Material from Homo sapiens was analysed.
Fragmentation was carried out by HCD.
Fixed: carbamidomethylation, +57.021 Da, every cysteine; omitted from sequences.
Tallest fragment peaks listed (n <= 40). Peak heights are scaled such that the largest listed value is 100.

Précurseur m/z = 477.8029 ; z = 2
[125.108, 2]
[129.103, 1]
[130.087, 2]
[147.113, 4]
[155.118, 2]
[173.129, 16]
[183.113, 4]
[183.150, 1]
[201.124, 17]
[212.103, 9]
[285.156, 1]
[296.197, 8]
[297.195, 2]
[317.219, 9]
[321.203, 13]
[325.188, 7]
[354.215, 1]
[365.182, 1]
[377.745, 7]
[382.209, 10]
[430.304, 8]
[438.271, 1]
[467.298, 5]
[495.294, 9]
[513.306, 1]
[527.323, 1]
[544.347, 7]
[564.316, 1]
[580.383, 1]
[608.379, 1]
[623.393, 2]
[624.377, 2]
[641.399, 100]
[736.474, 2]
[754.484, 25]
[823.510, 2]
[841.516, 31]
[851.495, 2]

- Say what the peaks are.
  y6 at 641.40, y8 at 841.52, y7 at 754.48, b2 at 201.12, a2 at 173.13, y6^2+ at 321.20, internal PNIG at 382.21, internal PN at 212.10, y3 at 317.22, internal PNIGI at 495.29, y4 at 430.30, b3-H2O at 296.20, y5 at 544.35, internal LPN at 325.19, y7^2+ at 377.75, b2-H2O at 183.11, y1 at 147.11, y6-NH3 at 624.38, y8-H2O at 823.51, y1-NH3 at 130.09, y1-H2O at 129.10, internal LPNI at 438.27, y5-NH3 at 527.32, internal NIG at 285.16

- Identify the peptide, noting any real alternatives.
  LSLPNIGIK
Assignment confidence: 0.99

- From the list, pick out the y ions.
  y1, y3, y4, y5, y6, y7 and y8.